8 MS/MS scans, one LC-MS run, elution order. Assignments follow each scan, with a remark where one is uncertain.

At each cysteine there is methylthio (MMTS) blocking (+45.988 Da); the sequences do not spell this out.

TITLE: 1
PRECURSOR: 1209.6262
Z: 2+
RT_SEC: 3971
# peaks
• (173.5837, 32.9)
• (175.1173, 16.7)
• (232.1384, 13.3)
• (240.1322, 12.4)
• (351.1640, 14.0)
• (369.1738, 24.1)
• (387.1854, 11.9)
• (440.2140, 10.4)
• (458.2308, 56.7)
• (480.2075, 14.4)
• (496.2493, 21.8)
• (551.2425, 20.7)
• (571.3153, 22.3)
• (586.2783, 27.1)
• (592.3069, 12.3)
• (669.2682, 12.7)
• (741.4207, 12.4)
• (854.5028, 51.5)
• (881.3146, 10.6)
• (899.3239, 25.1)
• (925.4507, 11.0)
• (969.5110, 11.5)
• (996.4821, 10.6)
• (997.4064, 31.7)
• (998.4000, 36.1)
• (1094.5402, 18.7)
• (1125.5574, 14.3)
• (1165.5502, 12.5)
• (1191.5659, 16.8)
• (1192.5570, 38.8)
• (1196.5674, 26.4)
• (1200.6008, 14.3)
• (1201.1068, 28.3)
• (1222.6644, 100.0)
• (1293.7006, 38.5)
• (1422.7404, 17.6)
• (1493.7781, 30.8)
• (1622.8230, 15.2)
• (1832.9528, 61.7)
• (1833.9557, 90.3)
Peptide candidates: {"EKEAQPLEAEAPGVDLGILPEGR": "99%"}
PTMs: none
Explained intensity: 67%
Source protein: Protein Niban 1 (Niban1, Q3UW53)
Precursor neutral mass: 2417.238 Da
Residues the ladder does not order: E1-E3, A4-Q5, P6-L7, P12-D15, G17-I18, P20-E21
Assigned peaks:
* 175.1173 = y1+
* 232.1384 = y2+
* 458.2308 = y4+
* 571.3153 = y5+
* 741.4207 = y7+
* 854.5028 = y8+
* 1222.6644 = y12+
* 1293.7006 = y13+
* 1422.7404 = y14+
* 1493.7781 = y15+
* 1622.8230 = y16+
* 1832.9528 = y18+
* 387.1854 = b3+
* 586.2783 = b5+
* 925.4507 = b8+
* 996.4821 = b9+
* 1196.5674 = b11+
* 240.1322 = b2-H2O+
* 369.1738 = b3-H2O+
* 440.2140 = b4-H2O+
* 1200.6008 = prec-H2O++
* 1201.1068 = prec-NH3++
* 1833.9557 = y18+ M+1

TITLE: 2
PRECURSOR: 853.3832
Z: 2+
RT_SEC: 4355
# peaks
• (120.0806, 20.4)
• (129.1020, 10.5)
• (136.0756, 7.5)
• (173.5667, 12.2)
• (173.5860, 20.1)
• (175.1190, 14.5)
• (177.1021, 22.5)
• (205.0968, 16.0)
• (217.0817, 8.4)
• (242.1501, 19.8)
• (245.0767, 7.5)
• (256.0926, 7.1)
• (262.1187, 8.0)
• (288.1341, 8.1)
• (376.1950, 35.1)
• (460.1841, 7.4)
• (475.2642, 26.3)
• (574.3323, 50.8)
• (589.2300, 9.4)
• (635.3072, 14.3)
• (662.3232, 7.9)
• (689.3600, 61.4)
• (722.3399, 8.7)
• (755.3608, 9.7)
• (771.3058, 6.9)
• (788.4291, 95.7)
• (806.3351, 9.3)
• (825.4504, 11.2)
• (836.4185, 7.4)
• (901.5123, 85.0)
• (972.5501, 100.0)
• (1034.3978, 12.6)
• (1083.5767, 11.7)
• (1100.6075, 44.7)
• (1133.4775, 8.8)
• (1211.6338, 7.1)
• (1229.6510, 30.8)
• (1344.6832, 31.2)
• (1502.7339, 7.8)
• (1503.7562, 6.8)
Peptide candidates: {"IQLAM(ox)VCYSPDFEK": "90%"}
PTMs: oxidation on M5
Explained intensity: 12%
Source protein: Glutathione S-transferase Mu 2 (Gstm2, P15626)
Precursor neutral mass: 1704.752 Da
Residues the ladder does not order: I1-Q2, L3-M5, C7-Y8, P10-K14
Assigned peaks:
* 635.3072 = y5+
* 722.3399 = y6+
* 1034.3978 = y8+
* 1133.4775 = y9+
* 242.1501 = b2+
* 129.1020 = y1-H2O+
* 120.0806 = immonium F
* 136.0756 = immonium Y
Probable co-eluting peptide: GFGTDEQAIVDVVSNR, 2+, precursor 853.92. Ions: y1+ 175.1190, b2+ 205.0968, b3+ 262.1187, y3+ 376.1950, y4+ 475.2642, y5+ 574.3323, y6+ 689.3600, y7+ 788.4291, b8+ 806.3351, y8+ 901.5123, y9+ 972.5501, y10+ 1100.6075, y11+ 1229.6510, y12+ 1344.6832

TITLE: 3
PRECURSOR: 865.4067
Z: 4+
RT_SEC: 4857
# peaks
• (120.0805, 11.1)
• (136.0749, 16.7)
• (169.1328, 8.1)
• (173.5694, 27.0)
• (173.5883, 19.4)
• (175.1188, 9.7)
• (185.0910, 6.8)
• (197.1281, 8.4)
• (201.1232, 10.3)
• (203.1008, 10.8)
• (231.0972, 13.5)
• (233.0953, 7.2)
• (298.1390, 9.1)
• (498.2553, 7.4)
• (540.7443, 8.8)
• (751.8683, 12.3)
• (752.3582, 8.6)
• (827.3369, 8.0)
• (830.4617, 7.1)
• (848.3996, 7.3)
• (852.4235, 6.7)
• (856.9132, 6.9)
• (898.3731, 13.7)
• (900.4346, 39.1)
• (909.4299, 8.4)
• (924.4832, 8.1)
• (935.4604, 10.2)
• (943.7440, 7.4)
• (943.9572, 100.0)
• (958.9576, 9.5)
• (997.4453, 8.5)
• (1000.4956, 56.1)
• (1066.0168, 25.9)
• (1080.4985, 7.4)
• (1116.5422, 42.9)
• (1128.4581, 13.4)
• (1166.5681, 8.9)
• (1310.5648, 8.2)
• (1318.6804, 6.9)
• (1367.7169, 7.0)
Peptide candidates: {"TEPVAEEGEDAVTMLSAPEALTEEEQEELRR": "90%"}
PTMs: none
Explained intensity: 62%
Source protein: Tumor protein D52 (Tpd52, Q62393)
Precursor neutral mass: 3457.598 Da
Residues the ladder does not order: T1-E2, P3-A5, E6-A11, A17-E19, A20-R30
Assigned peaks:
* 175.1188 = y1+
* 751.8683 = y12++
* 900.4346 = y15++
* 943.9572 = y16++
* 1000.4956 = y17++
* 1066.0168 = y18++
* 1116.5422 = y19++
* 231.0972 = b2+
* 498.2553 = b5+
* 1128.4581 = b11+
* 1310.5648 = b13-H2O+
* 203.1008 = a2+
* 169.1328 = int(PV-CO)
* 197.1281 = int(PV)
* 201.1232 = int(VT)
* 233.0953 = int(TM)
* 298.1390 = int(APE)

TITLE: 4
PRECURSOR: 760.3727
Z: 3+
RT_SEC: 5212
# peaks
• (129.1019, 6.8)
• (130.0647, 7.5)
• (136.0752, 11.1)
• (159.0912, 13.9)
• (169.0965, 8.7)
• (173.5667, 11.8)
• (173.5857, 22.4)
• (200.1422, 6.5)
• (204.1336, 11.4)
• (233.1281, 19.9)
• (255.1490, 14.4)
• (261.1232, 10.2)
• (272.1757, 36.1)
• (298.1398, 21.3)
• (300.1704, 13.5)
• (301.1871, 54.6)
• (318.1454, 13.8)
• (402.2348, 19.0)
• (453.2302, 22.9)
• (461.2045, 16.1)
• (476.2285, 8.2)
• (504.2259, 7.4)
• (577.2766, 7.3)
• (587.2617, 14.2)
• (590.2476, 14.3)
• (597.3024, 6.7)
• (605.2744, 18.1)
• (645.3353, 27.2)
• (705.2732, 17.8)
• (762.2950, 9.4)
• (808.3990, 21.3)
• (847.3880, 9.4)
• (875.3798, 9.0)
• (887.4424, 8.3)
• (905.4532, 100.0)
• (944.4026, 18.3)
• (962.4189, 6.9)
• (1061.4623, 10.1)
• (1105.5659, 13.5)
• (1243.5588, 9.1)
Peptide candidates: {"WLPAEYEDGLSLPYGWTPGK": "99%"}
PTMs: none
Explained intensity: 79%
Source protein: Lactoperoxidase (Lpo, Q5SW46)
Precursor neutral mass: 2278.096 Da
Residues the ladder does not order: W1-L2, P3-E5, Y6-G9, S11-L12, G15-W16, G19-K20
Assigned peaks:
* 204.1336 = y2+
* 301.1871 = y3+
* 402.2348 = y4+
* 645.3353 = y6+
* 808.3990 = y7+
* 905.4532 = y8+
* 453.2302 = y8++
* 1105.5659 = y10+
* 300.1704 = b2+
* 597.3024 = b5+
* 1061.4623 = b9+
* 129.1019 = y1-H2O+
* 887.4424 = y8-H2O+
* 1243.5588 = b11-H2O+
* 272.1757 = a2+
* 169.0965 = int(PA)
* 233.1281 = int(PY-CO)
* 261.1232 = int(PY)
* 298.1398 = int(PAE)
* 318.1454 = int(PYG)
* 461.2045 = int(PAEY)
* 504.2259 = int(PYGW)
* 590.2476 = int(PAEYE)
* 605.2744 = int(PYGWT)
* 705.2732 = int(PAEYED)
* 136.0752 = immonium Y
* 159.0912 = immonium W

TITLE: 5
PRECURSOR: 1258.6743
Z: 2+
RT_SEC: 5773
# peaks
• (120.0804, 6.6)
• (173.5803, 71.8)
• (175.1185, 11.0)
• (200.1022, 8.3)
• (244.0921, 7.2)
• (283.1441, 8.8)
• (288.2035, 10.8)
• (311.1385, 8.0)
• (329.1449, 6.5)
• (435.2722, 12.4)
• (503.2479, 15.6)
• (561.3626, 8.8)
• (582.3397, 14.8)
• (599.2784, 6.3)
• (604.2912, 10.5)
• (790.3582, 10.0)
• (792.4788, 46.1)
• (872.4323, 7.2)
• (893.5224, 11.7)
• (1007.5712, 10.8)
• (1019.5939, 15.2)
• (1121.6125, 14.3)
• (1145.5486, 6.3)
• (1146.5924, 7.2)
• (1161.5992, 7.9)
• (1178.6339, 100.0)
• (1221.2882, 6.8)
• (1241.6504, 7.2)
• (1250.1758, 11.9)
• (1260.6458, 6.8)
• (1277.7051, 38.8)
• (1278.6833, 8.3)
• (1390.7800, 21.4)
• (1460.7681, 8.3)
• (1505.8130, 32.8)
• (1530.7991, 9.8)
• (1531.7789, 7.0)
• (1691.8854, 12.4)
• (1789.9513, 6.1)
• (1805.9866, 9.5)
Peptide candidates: {"AQAEQALSEKESQIETLVTSLLK": "60%", "NGSVSRVPVLVESRSFYTSYLR": "5%", "something else": "35%"}
Precursor neutral mass: 2515.334 Da
Assigned peaks under the best match:
* 561.3626 = y5+
* 200.1022 = b2+
* 599.2784 = b6+
* 872.4323 = b16++
* 1250.1758 = prec-NH3++
Probable co-eluting peptide: FYTEDGNWDLVGNNTPIFFIR, 2+, precursor 1259.60. Ions: y1+ 175.1185, y2+ 288.2035, b2+ 311.1385, y3+ 435.2722, y4+ 582.3397, y6+ 792.4788, y7+ 893.5224, y8+ 1007.5712, y9+ 1121.6125, y10+ 1178.6339, y11+ 1277.7051, y12+ 1390.7800, y13+ 1505.8130, y14+ 1691.8854

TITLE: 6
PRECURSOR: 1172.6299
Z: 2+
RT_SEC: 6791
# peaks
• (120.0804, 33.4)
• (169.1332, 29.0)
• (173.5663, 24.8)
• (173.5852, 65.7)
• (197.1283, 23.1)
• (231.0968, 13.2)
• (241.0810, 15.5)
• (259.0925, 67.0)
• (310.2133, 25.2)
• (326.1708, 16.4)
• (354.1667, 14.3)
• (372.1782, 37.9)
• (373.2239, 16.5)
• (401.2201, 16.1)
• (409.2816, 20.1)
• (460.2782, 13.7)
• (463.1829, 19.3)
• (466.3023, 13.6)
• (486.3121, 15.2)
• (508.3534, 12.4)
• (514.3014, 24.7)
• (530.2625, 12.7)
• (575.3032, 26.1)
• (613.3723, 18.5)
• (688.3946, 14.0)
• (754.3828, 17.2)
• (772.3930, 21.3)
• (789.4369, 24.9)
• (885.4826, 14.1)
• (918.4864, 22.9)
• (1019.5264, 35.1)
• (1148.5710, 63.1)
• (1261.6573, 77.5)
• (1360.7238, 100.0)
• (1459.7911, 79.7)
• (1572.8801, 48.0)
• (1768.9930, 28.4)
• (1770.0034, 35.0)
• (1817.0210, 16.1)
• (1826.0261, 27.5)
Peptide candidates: {"EEIFGPVLVVLETETLDEAIK": "99%"}
PTMs: none
Explained intensity: 80%
Source protein: Methylmalonate-semialdehyde/malonate-semialdehyde dehydrogenase [acylating], mitochondrial (Aldh6a1, Q9EQ20)
Precursor neutral mass: 2343.245 Da
Residues the ladder does not order: P6-V7, E18-K21
Assigned peaks:
* 460.2782 = y4+
* 575.3032 = y5+
* 688.3946 = y6+
* 789.4369 = y7+
* 918.4864 = y8+
* 1019.5264 = y9+
* 1148.5710 = y10+
* 1261.6573 = y11+
* 1360.7238 = y12+
* 1459.7911 = y13+
* 1572.8801 = y14+
* 1768.9930 = y16+
* 1826.0261 = y17+
* 259.0925 = b2+
* 372.1782 = b3+
* 772.3930 = b7+
* 885.4826 = b8+
* 241.0810 = b2-H2O+
* 354.1667 = b3-H2O+
* 754.3828 = b7-H2O+
* 231.0968 = a2+
* 169.1332 = int(PV-CO)
* 197.1283 = int(PV)
* 310.2133 = int(PVL)
* 401.2201 = int(FGPV)
* 409.2816 = int(PVLV)
* 508.3534 = int(PVLVV)
* 120.0804 = immonium F
* 1770.0034 = y16+ M+1

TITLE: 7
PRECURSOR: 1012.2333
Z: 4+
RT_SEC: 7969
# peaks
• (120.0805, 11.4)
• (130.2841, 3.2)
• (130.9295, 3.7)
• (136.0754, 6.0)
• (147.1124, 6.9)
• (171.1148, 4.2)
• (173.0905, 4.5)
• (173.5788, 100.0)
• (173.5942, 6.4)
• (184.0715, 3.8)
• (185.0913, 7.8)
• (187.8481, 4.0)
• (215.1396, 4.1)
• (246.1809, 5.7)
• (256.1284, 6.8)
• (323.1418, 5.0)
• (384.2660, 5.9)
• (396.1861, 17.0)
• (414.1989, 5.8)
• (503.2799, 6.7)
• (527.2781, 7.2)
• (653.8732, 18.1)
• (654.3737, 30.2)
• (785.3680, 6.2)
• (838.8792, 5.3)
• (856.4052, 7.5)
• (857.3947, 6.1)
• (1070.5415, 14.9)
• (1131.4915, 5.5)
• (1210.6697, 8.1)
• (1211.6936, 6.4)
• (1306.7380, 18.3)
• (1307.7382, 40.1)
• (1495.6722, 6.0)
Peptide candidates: {"(ac)-AAATGLEEAVAPMGALCGLVQDFVMGQQEGPADQVAADVK": "90%"}
PTMs: acetylation on the N-terminus
Explained intensity: 26%
Source protein: MMS19 nucleotide excision repair protein homolog (Mms19, Q9D071)
Precursor neutral mass: 4044.904 Da
Residues the ladder does not order: A1-A2, T4-G5, V10-E29, G30-V35, A36-D38
Assigned peaks:
* 147.1124 = y1+
* 246.1809 = y2+
* 503.2799 = y5+
* 1070.5415 = y11+
* 185.0913 = b2+
* 256.1284 = b3+
* 414.1989 = b5+
* 527.2781 = b6+
* 785.3680 = b8+
* 856.4052 = b9+
* 396.1861 = b5-H2O+
* 120.0805 = immonium F

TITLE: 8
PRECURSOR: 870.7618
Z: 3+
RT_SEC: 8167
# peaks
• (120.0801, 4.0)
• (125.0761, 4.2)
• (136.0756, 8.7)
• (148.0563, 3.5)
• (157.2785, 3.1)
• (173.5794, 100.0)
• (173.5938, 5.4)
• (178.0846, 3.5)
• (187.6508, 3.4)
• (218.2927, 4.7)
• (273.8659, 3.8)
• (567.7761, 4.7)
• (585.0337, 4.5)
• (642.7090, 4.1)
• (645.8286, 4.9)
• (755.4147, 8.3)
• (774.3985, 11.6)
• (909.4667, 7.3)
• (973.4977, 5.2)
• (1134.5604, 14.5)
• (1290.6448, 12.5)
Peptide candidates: {"ELSDLVSICKSVQHRDFELSMK": "60%", "something else": "40%"}
Precursor neutral mass: 2609.264 Da
Assigned peaks:
* 1290.6448 = y10+
* 645.8286 = y10++
* 1134.5604 = b10+
* 567.7761 = b10++
* 120.0801 = immonium F

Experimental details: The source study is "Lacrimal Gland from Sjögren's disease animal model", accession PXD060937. Sample organism: Mus musculus. Sample conditions: material: lacrimal gland; strain: BALB/c; health: healthy control; time: 38 weeks of age; extract: urea lysate, S-Trap tryptic digest. The digesting enzyme was trypsin. The measurements used Orbitrap Fusion ETD as the mass spectrometer and HCD for fragmentation.